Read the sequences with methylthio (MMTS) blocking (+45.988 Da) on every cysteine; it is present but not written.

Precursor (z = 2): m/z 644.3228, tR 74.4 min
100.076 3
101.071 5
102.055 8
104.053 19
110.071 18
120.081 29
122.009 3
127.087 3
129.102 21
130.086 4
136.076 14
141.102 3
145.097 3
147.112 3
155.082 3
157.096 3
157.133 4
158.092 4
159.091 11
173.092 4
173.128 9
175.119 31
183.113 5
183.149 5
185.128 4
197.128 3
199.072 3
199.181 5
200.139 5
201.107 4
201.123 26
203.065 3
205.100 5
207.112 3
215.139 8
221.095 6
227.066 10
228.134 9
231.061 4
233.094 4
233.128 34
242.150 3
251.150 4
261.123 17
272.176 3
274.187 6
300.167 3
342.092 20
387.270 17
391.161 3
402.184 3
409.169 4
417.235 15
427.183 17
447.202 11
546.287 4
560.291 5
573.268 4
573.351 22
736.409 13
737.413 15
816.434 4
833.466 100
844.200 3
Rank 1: (pyro)-QDDIPYWLVR
Match probability: 99%
Chemical formula: C61H86N14O17 | Calculated monoisotopic mass: 1286.6295 Da | Precursor mass error: +1.2 ppm | Explained intensity: 53% | Bond coverage: 8 of 9
Identified fragments:
175.119,y1
274.187,y2
387.270,y3
573.351,y4
736.409,y5
833.466,y6
417.235,y6^2
227.066,b2
342.092,b3
158.092,y1-NH3
816.434,y6-NH3
199.072,a2
203.065,internal-DD-CO
231.061,internal-DD
233.128,internal-PY-CO
261.123,internal-PY
447.202,internal-PYW
101.071,Q immonium
136.076,Y immonium
159.091,W immonium

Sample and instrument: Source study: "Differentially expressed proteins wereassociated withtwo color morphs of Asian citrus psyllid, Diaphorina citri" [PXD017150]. Source organism: Diaphorina citri. Proteolysis: trypsin. Instrument = Q Exactive.